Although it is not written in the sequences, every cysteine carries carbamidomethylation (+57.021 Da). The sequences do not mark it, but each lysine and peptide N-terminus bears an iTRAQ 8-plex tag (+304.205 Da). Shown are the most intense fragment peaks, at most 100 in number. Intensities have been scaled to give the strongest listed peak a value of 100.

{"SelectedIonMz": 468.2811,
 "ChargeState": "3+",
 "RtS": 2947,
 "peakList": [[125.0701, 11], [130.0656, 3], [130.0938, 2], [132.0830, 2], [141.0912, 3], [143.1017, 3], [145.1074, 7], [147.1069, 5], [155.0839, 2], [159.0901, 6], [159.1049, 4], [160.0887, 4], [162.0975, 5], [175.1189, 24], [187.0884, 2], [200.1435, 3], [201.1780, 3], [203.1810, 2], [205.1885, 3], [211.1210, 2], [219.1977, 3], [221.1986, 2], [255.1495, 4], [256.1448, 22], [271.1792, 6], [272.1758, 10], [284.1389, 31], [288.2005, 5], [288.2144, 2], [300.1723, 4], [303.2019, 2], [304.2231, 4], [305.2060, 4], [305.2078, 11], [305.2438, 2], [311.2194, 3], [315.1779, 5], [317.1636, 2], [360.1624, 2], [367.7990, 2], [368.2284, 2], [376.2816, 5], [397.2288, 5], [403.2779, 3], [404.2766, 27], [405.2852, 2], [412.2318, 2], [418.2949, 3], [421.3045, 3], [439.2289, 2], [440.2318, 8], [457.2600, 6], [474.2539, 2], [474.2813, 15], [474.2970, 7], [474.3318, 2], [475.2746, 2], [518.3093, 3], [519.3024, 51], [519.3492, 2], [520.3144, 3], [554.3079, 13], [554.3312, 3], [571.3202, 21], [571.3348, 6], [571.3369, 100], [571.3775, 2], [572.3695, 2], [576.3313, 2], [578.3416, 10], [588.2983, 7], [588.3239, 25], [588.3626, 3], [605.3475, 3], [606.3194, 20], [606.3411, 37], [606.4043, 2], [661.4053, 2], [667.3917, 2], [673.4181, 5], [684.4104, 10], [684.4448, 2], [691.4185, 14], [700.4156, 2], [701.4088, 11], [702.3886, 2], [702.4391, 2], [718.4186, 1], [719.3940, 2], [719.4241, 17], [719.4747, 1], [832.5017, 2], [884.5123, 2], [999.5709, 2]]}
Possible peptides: {"VDSLIPWIR": 0.99}
Chemical formula: C59[13C]7H107N16[15N]O16
Theoretical neutral mass: 1401.8287 Da
Matched intensity: 39%
From protein: Microtubule-actin cross-linking factor 1, isoforms 1/2/3/4 (Macf1, Q9QXZ0)
Residues: 323-331
Protein's organism: Mus musculus
Precursor neutral mass: 1401.821 Da
Order not fixed by the main ion series: none
Peak labels: 159.0901 (immonium W) | 175.1189 (y1) | 271.1792 (y2-NH3) | 288.2005 (y2) | 376.2816 (a1) | 404.2766 (b1) | 457.2600 (y3-NH3) | 474.2813 (y3) | 519.3024 (b2) | 554.3079 (y4-NH3) | 571.3348 (y4) | 578.3416 (a3) | 588.3239 (b3-H2O) | 606.3411 (b3) | 667.3917 (y5-NH3) | 684.4104 (y5) | 701.4088 (b4-H2O) | 719.4241 (b4) | 832.5017 (b5) | 999.5709 (y8)

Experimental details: The sample under study is from Mus musculus. Sample conditions: material: cultured fibroblast cells; time: 24 h treatment; medium: DMEM with 10% fetal bovine serum; mixed in run: normal NIH-3T3 and Ras-transformed NIH-3T3 cells treated with vehicle (DMSO), geldanamycin, PU-H71 or pochoxime A. The digesting enzyme was trypsin. The measurements were made on TripleTOF 5600.